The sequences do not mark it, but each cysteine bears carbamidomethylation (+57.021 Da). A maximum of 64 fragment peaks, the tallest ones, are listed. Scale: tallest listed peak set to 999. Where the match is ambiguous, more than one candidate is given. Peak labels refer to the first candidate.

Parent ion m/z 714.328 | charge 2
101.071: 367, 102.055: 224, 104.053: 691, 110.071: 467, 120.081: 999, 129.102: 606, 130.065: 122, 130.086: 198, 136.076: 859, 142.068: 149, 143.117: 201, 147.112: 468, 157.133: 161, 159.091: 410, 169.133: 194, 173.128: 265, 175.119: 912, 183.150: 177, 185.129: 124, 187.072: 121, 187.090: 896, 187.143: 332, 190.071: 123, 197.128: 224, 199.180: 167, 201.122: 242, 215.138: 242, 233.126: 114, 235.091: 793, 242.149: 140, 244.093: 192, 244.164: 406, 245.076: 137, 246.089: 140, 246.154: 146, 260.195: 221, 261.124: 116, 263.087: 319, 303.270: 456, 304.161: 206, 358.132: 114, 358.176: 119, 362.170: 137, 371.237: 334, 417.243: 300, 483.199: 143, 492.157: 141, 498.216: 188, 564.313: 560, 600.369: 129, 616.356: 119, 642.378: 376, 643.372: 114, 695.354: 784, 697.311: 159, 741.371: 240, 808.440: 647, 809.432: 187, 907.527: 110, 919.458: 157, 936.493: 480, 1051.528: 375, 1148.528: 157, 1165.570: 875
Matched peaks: [(175.119, "y1 +R"), (304.161, "y2 +E"), (417.243, "y3 +L"), (564.313, "y4 +F"), (695.354, "y5 +M"), (808.440, "y6 +L"), (936.493, "y7 +Q"), (1051.528, "y8 +D"), (1165.570, "y9 +N"), (263.087, "b2 +MM"), (492.157, "b4 +ND"), (919.458, "y7-17"), (1148.528, "y9-17"), (245.076, "b2-18"), (235.091, "a2"), (242.149, "int QL"), (244.093, "int DQ"), (246.089, "int MN"), (358.132, "int NDQ"), (101.071, "immonium Q"), (102.055, "immonium E"), (104.053, "immonium M"), (120.081, "immonium F")]
Interpretation: MMNDQLMFLER
Posterior probability: 99%
Mods: none
Molecular formula: C60H98N16O18S3
Theoretical neutral mass: 1426.6407 Da
Bond coverage: 9 of 10
Observed mass: 1426.641 Da

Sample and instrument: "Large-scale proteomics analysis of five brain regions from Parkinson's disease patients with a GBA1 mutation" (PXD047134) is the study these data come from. The origin of the sample is Homo sapiens. Sample details: material: brain tissue; clinical group: control. Digestion enzyme: trypsin. Fragmentation: HCD; instrument: Q Exactive HF.